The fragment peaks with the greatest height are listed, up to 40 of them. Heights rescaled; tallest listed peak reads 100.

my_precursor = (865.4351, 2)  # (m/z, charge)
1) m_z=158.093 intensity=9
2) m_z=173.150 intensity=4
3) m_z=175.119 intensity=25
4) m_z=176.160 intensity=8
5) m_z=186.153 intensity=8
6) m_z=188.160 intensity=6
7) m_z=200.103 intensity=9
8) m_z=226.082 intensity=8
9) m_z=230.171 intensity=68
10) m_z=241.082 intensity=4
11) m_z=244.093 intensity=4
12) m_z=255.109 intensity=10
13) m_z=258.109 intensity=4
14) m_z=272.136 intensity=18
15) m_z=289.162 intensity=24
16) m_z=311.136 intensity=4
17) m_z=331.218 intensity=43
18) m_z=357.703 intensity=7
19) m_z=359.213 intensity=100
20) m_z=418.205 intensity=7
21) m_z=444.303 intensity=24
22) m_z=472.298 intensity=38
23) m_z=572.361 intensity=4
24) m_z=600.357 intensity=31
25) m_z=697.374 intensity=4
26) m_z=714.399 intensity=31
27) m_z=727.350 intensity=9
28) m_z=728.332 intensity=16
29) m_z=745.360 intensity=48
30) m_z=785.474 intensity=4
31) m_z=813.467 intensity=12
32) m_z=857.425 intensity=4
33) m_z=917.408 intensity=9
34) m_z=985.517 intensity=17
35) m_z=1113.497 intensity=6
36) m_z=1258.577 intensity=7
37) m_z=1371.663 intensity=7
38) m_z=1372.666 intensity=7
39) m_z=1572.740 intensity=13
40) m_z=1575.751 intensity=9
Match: (tmt)-EIQNVGDQAQENR
Confidence in the match: very strong, 99%
Next best: none in contention
Mods: a TMT 6/10/11-plex tag on the N-terminus
Elemental formula: C67[13C]4H117N22[15N]O27
Precursor error: -2.2 ppm
Share of listed intensity explained: 87%
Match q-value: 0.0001
Species: Mus musculus
Observed mass: 1728.856 Da
Order not fixed by the main ion series: G6-D7, Q8-Q10
Assignments: 359.213 b1; 230.171 intact tag; 745.360 y6; 331.218 a1; 472.298 b2; 714.399 b4; 600.357 b3; 175.119 y1; 289.162 y2; 444.303 a2; 272.136 y2-NH3; 985.517 b7; 728.332 y6-NH3; 813.467 b5; 200.103 internal QA; 917.408 y8; 158.093 y1-NH3; 727.350 y6-H2O; 1372.666 y12+i; 1258.577 y11; 1371.663 y12; 418.205 y3; 1113.497 y10-NH3; 258.109 internal QE; 244.093 internal DQ; 785.474 a5; 572.361 a3; 697.374 b4-NH3

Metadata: Sample species: Mus musculus. The sample: material: liver. The proteins had been digested by trypsin. The peptides were measured on Q Exactive HF.